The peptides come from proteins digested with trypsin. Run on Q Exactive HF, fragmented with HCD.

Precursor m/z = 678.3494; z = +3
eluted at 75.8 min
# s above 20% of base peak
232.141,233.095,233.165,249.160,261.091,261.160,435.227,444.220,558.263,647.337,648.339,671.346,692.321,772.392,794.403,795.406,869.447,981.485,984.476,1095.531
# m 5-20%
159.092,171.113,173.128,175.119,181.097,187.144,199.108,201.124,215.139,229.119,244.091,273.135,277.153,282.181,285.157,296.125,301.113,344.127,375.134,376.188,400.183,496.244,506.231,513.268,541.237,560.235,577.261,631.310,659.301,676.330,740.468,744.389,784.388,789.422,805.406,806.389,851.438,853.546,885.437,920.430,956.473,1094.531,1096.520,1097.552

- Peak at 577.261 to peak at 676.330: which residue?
  Peak-to-peak difference 99.069; matches valine (V), residue mass 99.068.

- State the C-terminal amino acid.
  Arginine, i.e. R.

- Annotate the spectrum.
  175.12  y1
232.14  y2
444.22  y4
558.26  y5
671.35  y6
772.39  y7
869.45  y8
435.23  y8++
984.48  y9
1097.55  y10
277.15  b2
577.26  b5
676.33  b6
541.24  y5-NH3
851.44  y8-H2O
560.24  b5-NH3
659.30  b6-NH3
249.16  a2
648.34  a6
171.11  internal-AV
181.10  internal-PT-H2O
187.14  internal-TI-CO
199.11  internal-PT
201.12  internal-LD-CO
215.14  internal-TI
229.12  internal-LD
233.17  internal-IF-CO
261.16  internal-IF
285.16  internal-NAV
301.11  internal-DNA
376.19  internal-FID
400.18  internal-DNAV

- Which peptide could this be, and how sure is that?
  YLDNAVIFIDPTINPDGR (0.99)

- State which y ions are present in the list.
  y1, y2, y4, y5, y6, y7, y8, y9 and y10.

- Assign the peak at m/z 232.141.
  mz=232.141; ion=y2; description=the last 2 residues (GR), charge 1+

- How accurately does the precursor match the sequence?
  The deviation from the calculated m/z of 678.3495 is -0.1 ppm.